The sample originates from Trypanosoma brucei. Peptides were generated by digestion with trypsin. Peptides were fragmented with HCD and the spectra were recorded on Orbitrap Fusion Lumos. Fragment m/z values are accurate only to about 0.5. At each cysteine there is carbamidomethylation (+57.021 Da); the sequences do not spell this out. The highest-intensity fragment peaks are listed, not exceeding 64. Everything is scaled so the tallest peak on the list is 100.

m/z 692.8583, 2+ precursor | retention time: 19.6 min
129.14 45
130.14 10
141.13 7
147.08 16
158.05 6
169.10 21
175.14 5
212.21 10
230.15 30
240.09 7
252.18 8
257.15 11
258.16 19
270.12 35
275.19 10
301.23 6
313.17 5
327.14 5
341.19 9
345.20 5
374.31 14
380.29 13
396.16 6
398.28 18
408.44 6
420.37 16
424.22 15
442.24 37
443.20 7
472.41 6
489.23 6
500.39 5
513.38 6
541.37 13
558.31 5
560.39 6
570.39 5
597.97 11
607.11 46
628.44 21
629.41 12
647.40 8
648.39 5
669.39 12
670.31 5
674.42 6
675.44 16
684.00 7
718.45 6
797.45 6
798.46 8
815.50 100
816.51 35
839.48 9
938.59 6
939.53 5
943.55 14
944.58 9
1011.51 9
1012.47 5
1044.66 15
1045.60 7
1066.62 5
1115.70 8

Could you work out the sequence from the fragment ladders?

With a charge of 2+, the precursor at m/z 692.8583 amounts to 1383.702 Da as a neutral molecule.

y ions: C-terminus first, starting mass water plus a proton (19.018):
y1 147.08: +128.06 = K/Q
y2 275.19: +128.11 = K/Q
y3 374.31: +99.12 = V
y4 489.23: +114.92 = D
y5 560.39: +71.16 = A
y6 647.40: +87.01 = S
y7 718.45: +71.05 = A
y8 815.50: +97.05 = P
y9 943.55: +128.05 = K/Q
y10 1044.66: +101.11 = T
y11 1115.70: +71.04 = A
The whole peptide (MH+) lies 269.01 above the last y ion, matching a gap that fits L/I + R (order open)

b series, reading in from the N-terminus, initial value a proton (1.007):
b(n) 270.12: +269.11 = a gap that fits L/I + R (order open)
b(n) 341.19: +71.07 = A
b(n) 442.24: +101.05 = T
b(n) 570.39: +128.15 = K/Q
b(n) 1011.51: +441.12 = a gap that this step does not resolve
Gap from the last b ion to MH+ - H2O: 355.19 = a gap that this step does not resolve

These steps get as far as (269.11 Da)AT(K/Q)PASADV(K/Q)(K/Q), leaving the gaps open.

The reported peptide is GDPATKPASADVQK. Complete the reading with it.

269.11 Da is GDP, whose residues add up to 269.101.
The peptide's calculated mass is 1383.699 Da.

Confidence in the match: high, 99%
Fragment annotation: 147.08 -> y1 +K; 275.19 -> y2 +Q; 374.31 -> y3 +V; 489.23 -> y4 +D; 560.39 -> y5 +A; 647.40 -> y6 +S; 718.45 -> y7 +A; 815.50 -> y8 +P; 408.44 -> y8++; 943.55 -> y9 +K; 1044.66 -> y10 +T; 1115.70 -> y11 +A; 558.31 -> y11++; 607.11 -> y12++ +P; 270.12 -> b3 +GDP; 341.19 -> b4 +A; 442.24 -> b5 +T; 570.39 -> b6 +K; 1011.51 -> b11; 129.14 -> y1-H2O; 257.15 -> y2-H2O; 258.16 -> y2-NH3; 798.46 -> y8-NH3; 597.97 -> y12-H2O++; 252.18 -> b3-H2O; 424.22 -> b5-H2O; 313.17 -> a4; 684.00 -> precursor-H2O++; 443.20 -> b5 iso1; 816.51 -> y8 iso1; 944.58 -> y9 iso1; 1012.47 -> b11 iso1; 1045.60 -> y10 iso1